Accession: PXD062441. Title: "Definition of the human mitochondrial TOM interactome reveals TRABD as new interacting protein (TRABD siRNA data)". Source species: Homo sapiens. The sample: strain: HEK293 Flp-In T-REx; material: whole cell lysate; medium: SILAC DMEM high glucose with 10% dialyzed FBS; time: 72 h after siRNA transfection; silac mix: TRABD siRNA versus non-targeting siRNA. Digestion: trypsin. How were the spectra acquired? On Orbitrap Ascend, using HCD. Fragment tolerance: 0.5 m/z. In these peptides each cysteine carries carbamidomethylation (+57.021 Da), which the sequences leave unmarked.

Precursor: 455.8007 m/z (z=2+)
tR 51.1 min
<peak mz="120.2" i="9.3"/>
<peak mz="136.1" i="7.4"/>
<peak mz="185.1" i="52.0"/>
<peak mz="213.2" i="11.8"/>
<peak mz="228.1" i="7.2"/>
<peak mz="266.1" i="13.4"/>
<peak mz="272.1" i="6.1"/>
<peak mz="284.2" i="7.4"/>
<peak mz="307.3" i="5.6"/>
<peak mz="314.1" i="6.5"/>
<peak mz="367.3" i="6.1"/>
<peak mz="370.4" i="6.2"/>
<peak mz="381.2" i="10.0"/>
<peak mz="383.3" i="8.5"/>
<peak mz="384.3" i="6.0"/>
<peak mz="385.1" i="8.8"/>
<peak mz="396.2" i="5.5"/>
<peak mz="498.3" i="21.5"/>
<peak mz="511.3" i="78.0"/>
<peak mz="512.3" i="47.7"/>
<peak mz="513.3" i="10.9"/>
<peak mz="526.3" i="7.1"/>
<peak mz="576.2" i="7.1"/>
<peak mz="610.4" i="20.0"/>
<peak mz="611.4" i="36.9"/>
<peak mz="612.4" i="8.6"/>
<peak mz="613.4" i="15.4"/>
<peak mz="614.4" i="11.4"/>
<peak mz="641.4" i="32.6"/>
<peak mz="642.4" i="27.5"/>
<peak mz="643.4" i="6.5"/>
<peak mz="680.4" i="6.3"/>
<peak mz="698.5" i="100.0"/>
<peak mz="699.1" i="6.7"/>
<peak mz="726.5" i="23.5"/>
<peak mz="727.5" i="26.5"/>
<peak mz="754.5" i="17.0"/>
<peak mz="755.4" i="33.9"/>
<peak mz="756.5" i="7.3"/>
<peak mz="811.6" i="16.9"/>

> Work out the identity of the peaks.
y1 +R(+10.01) = 185.1, y3 +IS = 385.1, y4 +L = 498.3, y5 +I = 611.4, y6 +S = 698.5, y7 +L = 811.6, b2 +VL = 213.2, b5 +SIL = 526.3, b7 +IS = 726.5, y3-H2O = 367.3, y6-H2O = 680.4, y5 M+1 = 612.4

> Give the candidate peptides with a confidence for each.
VLSILISR(+10.01) (prob. 99%)